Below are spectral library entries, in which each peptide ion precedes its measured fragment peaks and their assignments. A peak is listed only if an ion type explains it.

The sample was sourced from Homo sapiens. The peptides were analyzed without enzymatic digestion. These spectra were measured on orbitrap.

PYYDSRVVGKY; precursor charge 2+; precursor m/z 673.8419
136.076 , 35 (immonium Y)
182.082 , 12 (y1)
186.124 , 21 (int GK)
233.129 , 100 (a2)
261.124 , 40 (b2)
310.177 , 8 (y2)
367.198 , 11 (y3)
424.187 , 5 (b3)
466.265 , 2 (y4)
539.213 , 5 (b4)
543.785 , 2 (y9^2)
625.313 , 3 (y10^2)
664.834 , 2 (parent-H2O^2)
782.344 , 3 (b6)
808.471 , 46 (y7)
853.424 , 2 (a7)
881.428 , 11 (b7)
905.485 , 38 (y8-H2O)
923.497 , 31 (y8)
952.487 , 9 (a8)
980.479 , 22 (b8)
1037.513 , 11 (b9)
1068.554 , 21 (y9-H2O)
1086.561 , 100 (y9)
1165.593 , 19 (b10)
1249.624 , 46 (y10)
1346.670 , 53 (parent)
How sure: 99%

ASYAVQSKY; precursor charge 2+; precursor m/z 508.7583
72.080 , 7 (immonium V)
84.045 , 1 (immonium Q-NH3)
84.081 , 5 (immonium K-NH3)
101.072 , 4 (immonium Q)
131.082 , 22 (a2)
136.076 , 100 (immonium Y)
141.066 , 2 (b2-H2O)
143.119 , 3 (int AV-CO)
159.077 , 18 (b2)
171.113 , 4 (int AV)
182.082 , 11 (y1)
198.088 , 2 (int QS-H2O)
198.124 , 3 (int SK-H2O)
207.113 , 11 (int YA-CO)
216.099 , 3 (int QS)
216.135 , 19 (int SK)
223.108 , 13 (int SY-CO)
228.135 , 7 (int VQ)
235.108 , 12 (int YA)
251.103 , 4 (int SY)
299.172 , 6 (int AVQ)
304.130 , 18 (b3-H2O)
310.176 , 11 (y2)
315.166 , 2 (int VQS)
322.141 , 14 (b3)
326.183 , 6 (int QSK-H2O)
334.178 , 3 (int YAV)
344.195 , 6 (int QSK)
365.183 , 2 (a4)
375.163 , 1 (b4-H2O)
386.204 , 4 (int AVQS)
393.177 , 7 (b4)
397.209 , 19 (y3)
462.232 , 1 (int YAVQ)
525.268 , 12 (y4)
624.335 , 24 (y5)
677.359 , 2 (y6-H2O)
695.373 , 24 (y6)
858.435 , 10 (y7)
945.466 , 3 (y8)
How sure: 99%